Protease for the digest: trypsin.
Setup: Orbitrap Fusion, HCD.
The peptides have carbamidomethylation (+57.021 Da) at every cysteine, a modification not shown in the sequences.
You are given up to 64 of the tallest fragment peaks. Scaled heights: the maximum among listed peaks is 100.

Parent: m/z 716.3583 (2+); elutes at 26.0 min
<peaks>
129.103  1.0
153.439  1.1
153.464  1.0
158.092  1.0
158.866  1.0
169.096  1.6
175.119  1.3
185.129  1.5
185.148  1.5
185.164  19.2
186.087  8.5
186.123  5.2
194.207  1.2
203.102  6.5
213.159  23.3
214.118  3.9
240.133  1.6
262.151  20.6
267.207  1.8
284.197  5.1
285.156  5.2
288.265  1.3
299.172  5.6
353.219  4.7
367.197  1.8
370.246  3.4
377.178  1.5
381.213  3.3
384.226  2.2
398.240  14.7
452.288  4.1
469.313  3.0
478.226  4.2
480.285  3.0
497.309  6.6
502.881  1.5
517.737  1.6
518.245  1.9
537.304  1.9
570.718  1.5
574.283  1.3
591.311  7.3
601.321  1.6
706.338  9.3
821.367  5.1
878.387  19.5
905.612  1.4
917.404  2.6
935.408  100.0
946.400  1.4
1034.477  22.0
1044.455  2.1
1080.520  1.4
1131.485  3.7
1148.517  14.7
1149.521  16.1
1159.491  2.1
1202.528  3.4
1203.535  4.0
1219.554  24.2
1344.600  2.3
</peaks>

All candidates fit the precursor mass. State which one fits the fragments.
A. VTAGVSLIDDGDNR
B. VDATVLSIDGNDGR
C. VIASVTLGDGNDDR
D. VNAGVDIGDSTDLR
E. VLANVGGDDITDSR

Choice E (VLANVGGDDITDSR).

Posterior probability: 99%
Ions assigned: 158.092 [y1-NH3]; 175.119 [y1]; 185.129 [int. LA]; 185.164 [a2]; 186.087 [int. AN]; 186.123 [int. NV-CO]; 213.159 [b2]; 214.118 [int. NV]; 262.151 [y2]; 284.197 [b3]; 285.156 [int. ANV]; 299.172 [int. LAN]; 370.246 [a4]; 377.178 [y3]; 381.213 [b4-NH3]; 398.240 [b4]; 469.313 [a5]; 478.226 [y4]; 480.285 [b5-NH3]; 497.309 [b5]; 517.737 [y10 2+]; 537.304 [b6-NH3]; 574.283 [y5-NH3]; 591.311 [y5]; 706.338 [y6]; 821.367 [y7]; 878.387 [y8]; 917.404 [y9-H2O]; 935.408 [y9]; 1034.477 [y10]; 1131.485 [y11-NH3]; 1148.517 [y11]; 1149.521 [y11 13C]; 1202.528 [y12-NH3]; 1203.535 [y12-NH3 13C]; 1219.554 [y12]